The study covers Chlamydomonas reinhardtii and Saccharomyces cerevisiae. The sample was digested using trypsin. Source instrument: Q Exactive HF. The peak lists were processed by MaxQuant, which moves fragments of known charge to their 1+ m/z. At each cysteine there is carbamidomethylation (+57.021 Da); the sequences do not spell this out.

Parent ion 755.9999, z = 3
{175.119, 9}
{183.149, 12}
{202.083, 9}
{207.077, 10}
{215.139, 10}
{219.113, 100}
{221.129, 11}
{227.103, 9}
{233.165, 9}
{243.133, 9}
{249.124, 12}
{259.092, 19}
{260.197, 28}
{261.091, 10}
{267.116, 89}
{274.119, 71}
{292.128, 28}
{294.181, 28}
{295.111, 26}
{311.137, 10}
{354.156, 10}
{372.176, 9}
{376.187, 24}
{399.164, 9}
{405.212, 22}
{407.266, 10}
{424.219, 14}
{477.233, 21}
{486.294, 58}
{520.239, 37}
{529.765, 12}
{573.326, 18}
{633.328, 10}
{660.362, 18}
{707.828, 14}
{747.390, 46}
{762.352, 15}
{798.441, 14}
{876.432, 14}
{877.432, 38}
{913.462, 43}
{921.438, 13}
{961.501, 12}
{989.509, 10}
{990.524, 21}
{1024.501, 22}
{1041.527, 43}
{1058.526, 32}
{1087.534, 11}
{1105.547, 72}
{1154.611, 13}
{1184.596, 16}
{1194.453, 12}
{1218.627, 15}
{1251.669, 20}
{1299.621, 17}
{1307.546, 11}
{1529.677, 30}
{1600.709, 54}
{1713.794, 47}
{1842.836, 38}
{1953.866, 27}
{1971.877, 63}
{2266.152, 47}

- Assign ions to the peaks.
  294.181	y2
407.266	y3
1184.596	y9
1299.621	y10
707.828	y11²⁺
1529.677	y12
1600.709	y13
1713.794	y14
1842.836	y15
1971.877	y16
295.111	b2
1953.866	y16-H2O
267.116	a2
372.176	int. EEL
477.233	int. FSEL

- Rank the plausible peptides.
  YMEELADDDEERFSELFK
How sure: almost certain

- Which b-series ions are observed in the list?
  b2.

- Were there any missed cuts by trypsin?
  1 altogether: after R12.